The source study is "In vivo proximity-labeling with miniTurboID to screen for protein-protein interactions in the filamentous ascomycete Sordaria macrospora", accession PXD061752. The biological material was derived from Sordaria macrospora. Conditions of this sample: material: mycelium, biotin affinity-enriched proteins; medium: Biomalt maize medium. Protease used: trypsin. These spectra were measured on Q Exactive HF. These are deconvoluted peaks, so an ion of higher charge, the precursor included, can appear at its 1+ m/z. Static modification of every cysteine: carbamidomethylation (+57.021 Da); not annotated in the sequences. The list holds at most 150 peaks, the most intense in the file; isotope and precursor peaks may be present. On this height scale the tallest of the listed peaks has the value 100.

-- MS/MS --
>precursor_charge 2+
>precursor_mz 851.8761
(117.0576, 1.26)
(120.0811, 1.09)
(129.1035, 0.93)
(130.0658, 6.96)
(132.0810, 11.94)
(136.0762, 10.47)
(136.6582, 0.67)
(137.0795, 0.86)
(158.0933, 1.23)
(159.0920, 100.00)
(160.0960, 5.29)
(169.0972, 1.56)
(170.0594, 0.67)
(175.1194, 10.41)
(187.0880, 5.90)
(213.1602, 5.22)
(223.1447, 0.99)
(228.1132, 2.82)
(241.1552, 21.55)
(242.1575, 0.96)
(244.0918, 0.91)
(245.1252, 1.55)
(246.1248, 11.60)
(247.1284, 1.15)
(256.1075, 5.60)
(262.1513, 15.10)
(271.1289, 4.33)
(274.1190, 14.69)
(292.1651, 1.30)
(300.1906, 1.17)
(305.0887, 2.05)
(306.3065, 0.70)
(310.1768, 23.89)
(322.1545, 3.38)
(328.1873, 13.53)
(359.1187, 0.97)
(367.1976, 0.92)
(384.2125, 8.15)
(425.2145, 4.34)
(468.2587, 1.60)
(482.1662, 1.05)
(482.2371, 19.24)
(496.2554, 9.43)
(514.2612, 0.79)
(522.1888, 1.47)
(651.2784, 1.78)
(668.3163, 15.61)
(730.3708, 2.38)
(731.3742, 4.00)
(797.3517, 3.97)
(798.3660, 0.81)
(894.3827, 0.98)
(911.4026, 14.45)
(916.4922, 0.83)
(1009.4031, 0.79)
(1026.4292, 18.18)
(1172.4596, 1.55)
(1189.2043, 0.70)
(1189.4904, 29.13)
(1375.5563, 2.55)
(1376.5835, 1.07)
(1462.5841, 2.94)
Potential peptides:
#1 (fo)-LVSWYDNEWGYSR	fairly high, 85%
Modified residues: formylation on the N-terminus
Chemical formula: C79H103N19O24
Monoisotopic mass: 1701.7423 Da
Precursor error: -2.8 ppm
Bond coverage: 11 of 12
Source protein: Glyceraldehyde-3-phosphate dehydrogenase (GPD, Q8WZN0)
Position in protein: 309-321
Protein's organism: Sordaria macrospora
Residues whose order the peaks leave open: L1-V2
Peak labels: W immonium = 159.0920; y9 = 1189.4904; b3-H2O = 310.1768; b2 = 241.1552; y4 = 482.2371; y8 = 1026.4292; y5 = 668.3163; y2 = 262.1513; internal SW = 274.1190; y7 = 911.4026; b3 = 328.1873; internal SW-CO = 246.1248; Y immonium = 136.0762; y1 = 175.1194; b4-H2O = 496.2554; internal SW-H2O = 256.1075; W immonium 13C = 160.0960; a2 = 213.1602; y3 = 425.2145; y6 = 797.3517; y9-NH3 = 1172.4596; y2-NH3 = 245.1252; y1-NH3 = 158.0933; a3 = 300.1906; internal SW-CO 13C = 247.1284; b2-H2O = 223.1447; y7-NH3 = 894.3827; internal DNE = 359.1187; b2 13C = 242.1575; internal NE = 244.0918; Y immonium 13C = 137.0795; y8-NH3 = 1009.4031